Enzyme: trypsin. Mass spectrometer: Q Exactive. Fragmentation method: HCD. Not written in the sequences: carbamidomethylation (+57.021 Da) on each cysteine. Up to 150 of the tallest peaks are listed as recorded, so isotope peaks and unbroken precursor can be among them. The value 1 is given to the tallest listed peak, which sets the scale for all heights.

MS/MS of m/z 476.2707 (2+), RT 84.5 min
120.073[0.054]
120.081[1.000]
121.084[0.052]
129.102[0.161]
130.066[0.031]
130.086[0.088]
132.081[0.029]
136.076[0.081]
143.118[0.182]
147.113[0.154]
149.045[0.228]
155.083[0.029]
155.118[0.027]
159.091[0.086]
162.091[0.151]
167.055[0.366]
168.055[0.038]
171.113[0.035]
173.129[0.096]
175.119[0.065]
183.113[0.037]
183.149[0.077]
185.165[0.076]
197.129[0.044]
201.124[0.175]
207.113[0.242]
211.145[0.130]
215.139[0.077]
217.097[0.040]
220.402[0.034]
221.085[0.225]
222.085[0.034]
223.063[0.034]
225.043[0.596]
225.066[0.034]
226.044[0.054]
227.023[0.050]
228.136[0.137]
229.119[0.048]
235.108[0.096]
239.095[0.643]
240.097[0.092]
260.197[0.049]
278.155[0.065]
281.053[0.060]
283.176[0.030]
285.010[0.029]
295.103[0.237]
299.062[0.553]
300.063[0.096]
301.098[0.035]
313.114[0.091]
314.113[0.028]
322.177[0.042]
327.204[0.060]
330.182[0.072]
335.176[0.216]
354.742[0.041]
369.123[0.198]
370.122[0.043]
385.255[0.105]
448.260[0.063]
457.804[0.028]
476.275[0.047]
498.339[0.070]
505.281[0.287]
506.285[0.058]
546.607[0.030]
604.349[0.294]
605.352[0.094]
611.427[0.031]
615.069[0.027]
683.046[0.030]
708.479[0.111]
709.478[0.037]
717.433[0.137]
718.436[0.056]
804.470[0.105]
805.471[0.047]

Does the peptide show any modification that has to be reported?
No.

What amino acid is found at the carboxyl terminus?
Lysine, symbol K.

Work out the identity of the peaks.
y1 +K at 147.11, y2 +M at 278.16, y3 +G at 335.18, y4 +I at 448.26, y5 +G at 505.28, y6 +V at 604.35, y7 +I at 717.43, y8 +S at 804.47, b2 +FS at 235.11, y1-H2O at 129.10, y1-NH3 at 130.09, b2-H2O at 217.10, b3-H2O at 330.18, a2 at 207.11, internal GIG at 228.14, internal VGIG at 327.20, imm F at 120.08, imm F isotope at 121.08, y5 isotope at 506.29, y6 isotope at 605.35, y7 isotope at 718.44, y8 isotope at 805.47

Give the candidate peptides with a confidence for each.
FSIVGIGMK
Estimated confidence: confident

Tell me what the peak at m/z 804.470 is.
The m/z 804.470 peak is y8, meaning the last 8 residues (SIVGIGMK), charge 1+.

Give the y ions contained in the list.
y1, y2, y3, y4, y5, y6, y7 and y8.

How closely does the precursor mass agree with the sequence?
The expected m/z is 476.2702, making the error +1.0 ppm.